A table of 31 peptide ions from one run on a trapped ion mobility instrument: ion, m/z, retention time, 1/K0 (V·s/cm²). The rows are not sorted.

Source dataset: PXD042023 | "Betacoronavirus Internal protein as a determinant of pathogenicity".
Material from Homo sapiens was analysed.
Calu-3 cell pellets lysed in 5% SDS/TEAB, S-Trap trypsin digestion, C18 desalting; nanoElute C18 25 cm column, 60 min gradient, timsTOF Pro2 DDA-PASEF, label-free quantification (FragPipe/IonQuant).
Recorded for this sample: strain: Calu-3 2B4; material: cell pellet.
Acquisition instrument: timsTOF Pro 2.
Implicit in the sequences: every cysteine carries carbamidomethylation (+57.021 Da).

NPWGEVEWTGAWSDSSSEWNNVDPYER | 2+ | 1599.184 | 50.2 min | 1.440
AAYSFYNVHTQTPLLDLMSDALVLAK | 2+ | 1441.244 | 56.2 min | 1.513
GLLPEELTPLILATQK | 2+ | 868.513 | 52.6 min | 1.117
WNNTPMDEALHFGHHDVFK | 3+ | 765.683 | 37.5 min | 0.990
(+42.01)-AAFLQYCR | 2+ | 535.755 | 12.4 min | 0.830
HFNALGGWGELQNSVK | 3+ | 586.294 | 38.5 min | 0.916
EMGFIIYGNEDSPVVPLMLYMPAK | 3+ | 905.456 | 56.4 min | 1.137
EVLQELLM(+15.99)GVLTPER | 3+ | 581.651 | 54.1 min | 0.831
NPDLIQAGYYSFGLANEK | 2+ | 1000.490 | 45.5 min | 1.177
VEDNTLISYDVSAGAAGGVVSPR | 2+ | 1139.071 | 41.4 min | 1.286
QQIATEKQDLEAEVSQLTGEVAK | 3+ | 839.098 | 43.3 min | 1.053
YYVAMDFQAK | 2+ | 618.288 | 35.0 min | 0.917
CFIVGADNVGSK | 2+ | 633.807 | 28.6 min | 0.918
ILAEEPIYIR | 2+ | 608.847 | 37.2 min | 0.953
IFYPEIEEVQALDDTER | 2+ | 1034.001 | 46.4 min | 1.180
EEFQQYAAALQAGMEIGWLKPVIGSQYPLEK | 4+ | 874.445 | 54.5 min | 1.050
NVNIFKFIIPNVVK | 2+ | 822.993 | 50.0 min | 1.135
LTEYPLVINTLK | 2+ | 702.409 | 42.8 min | 0.993
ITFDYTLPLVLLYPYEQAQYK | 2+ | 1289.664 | 57.7 min | 1.347
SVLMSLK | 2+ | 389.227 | 27.4 min | 0.746
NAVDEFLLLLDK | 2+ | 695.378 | 54.3 min | 0.979
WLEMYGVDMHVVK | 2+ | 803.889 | 41.8 min | 1.124
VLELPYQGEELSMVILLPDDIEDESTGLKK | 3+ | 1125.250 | 54.6 min | 1.149
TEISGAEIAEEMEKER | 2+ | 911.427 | 35.1 min | 1.190
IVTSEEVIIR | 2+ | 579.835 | 30.2 min | 0.876
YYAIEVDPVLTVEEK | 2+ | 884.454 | 45.3 min | 1.107
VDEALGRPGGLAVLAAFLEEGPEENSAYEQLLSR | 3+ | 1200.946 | 56.0 min | 1.161
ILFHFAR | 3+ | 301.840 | 28.9 min | 0.701
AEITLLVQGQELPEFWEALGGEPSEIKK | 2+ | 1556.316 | 53.4 min | 1.482
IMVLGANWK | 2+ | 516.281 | 38.5 min | 0.848
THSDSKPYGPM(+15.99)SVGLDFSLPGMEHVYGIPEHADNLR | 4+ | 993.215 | 43.2 min | 1.119